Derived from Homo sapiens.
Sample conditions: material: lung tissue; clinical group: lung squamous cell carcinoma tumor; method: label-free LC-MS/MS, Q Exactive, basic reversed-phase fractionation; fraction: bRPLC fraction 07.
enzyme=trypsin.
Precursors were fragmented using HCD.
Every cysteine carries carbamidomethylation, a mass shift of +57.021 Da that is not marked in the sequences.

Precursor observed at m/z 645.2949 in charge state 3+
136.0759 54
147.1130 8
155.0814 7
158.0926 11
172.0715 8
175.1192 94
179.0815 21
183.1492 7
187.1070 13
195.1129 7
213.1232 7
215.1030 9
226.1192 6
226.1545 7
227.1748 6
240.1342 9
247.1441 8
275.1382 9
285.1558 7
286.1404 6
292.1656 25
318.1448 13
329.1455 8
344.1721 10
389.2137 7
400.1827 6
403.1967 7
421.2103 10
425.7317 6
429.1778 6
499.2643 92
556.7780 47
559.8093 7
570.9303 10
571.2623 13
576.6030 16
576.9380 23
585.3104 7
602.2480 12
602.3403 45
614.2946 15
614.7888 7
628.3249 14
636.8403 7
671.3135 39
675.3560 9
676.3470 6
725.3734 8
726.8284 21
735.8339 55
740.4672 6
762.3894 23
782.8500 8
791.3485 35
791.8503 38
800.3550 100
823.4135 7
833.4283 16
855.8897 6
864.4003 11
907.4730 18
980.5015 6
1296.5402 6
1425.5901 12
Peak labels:
  175.1192 y1 +R
  389.2137 y3 +VD
  195.1129 y3^2
  425.7317 y7^2
  499.2643 y8^2 +F
  556.7780 y9^2 +D
  614.2946 y10^2 +D
  671.3135 y11^2 +N
  735.8339 y12^2 +E
  800.3550 y13^2 +E
  864.4003 y14^2 +K
  576.6030 y14^3
  158.0926 y1-NH3
  675.3560 y5-NH3
  762.3894 y6-NH3
  833.4283 y7-NH3
  980.5015 y8-NH3
  726.8284 y12-H2O^2
  791.3485 y13-H2O^2
  855.8897 y14-NH3^2
  318.1448 b2-NH3
  179.0815 a1
  187.1070 int(VD-CO)
  215.1030 int(VD)
  136.0759 immonium Y
  576.9380 y14^3 iso1
  791.8503 y13-H2O^2 iso1
Proposed peptide: [Carbamyl]-YKEENDDFASFRVDR
Assignment confidence: 0.99
Molecular formula: C83H120N24O30
Source protein: Histidine-rich glycoprotein (HRG, P04196)
Position in protein: 165-179
Protein's organism: Homo sapiens
Precursor neutral mass: 1932.863 Da
Residues the ladder does not order: A9-R12, V13-D14